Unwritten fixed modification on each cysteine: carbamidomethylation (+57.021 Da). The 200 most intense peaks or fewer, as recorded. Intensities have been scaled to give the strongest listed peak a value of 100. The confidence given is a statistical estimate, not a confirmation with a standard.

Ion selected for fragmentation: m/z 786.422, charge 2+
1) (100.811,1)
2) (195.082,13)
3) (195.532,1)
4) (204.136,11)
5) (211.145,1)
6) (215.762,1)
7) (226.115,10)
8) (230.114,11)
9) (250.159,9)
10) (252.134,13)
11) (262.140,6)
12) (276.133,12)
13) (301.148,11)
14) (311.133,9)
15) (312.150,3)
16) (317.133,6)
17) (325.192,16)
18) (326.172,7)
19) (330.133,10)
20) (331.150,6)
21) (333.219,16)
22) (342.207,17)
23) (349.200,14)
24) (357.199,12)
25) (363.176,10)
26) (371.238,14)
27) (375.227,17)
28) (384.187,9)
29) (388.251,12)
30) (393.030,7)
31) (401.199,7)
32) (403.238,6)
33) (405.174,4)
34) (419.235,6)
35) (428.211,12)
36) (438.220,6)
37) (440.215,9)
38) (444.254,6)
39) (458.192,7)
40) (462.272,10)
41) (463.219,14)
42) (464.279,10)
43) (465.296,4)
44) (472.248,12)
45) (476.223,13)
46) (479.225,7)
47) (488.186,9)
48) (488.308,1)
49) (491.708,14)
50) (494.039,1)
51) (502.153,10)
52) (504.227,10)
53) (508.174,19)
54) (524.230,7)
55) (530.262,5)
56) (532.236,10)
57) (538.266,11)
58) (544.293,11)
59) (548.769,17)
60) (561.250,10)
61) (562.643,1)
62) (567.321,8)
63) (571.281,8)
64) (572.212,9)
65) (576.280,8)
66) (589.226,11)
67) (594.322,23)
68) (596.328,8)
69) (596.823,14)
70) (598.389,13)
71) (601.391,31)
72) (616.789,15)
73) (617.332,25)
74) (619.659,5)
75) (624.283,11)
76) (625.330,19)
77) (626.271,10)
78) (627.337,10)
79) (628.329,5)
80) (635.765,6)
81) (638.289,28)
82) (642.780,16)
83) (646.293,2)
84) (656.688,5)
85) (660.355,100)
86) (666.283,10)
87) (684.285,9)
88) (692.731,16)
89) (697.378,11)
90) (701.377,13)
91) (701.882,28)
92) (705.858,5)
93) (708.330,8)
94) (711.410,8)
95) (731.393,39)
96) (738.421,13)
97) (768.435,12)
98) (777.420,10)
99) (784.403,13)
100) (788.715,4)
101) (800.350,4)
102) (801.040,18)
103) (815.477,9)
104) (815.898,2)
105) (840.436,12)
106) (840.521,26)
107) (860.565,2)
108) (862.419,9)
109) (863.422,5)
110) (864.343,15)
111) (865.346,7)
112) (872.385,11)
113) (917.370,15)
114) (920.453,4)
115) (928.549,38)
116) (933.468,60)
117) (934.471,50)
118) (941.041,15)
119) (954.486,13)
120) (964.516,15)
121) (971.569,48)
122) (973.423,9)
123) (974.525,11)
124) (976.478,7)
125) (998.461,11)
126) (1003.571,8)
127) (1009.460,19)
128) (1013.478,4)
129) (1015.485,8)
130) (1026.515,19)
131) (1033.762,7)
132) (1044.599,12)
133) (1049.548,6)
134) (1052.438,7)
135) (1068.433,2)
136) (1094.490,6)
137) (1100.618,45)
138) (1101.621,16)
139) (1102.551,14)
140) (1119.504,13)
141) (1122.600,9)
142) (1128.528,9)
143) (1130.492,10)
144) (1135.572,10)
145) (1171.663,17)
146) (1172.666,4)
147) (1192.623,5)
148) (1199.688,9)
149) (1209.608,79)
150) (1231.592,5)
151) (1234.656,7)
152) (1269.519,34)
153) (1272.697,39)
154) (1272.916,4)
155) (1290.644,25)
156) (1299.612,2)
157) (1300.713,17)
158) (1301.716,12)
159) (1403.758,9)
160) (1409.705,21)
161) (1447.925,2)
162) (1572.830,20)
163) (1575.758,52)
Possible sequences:
#1 AVETAGDIDVLLLDK 90%
Monoisotopic mass: 1570.8454 Da
Intensity explained: 12%
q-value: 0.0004
Protein match: Potassium-transporting ATPase ATP-binding subunit (kdpB, A0A1M5U5V9)
Observed mass: 1570.829 Da
Annotated peaks: 262.140 y2 | 375.227 y3 | 401.199 b4 | 472.248 b5 | 488.308 y4 | 601.391 y5 | 626.271 b7-18 | 701.377 y13(2+) | 777.420 p-18(2+) | 815.477 y7 | 872.385 b9 | 1100.618 y10 | 1101.621 y10 isotope | 1171.663 y11 | 1172.666 y11 isotope | 1272.697 y12

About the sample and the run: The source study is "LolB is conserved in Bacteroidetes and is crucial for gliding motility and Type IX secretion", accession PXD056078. Species sampled: Flavobacterium johnsoniae. For digestion, trypsin was used. Spectra were acquired on timsTOF Pro.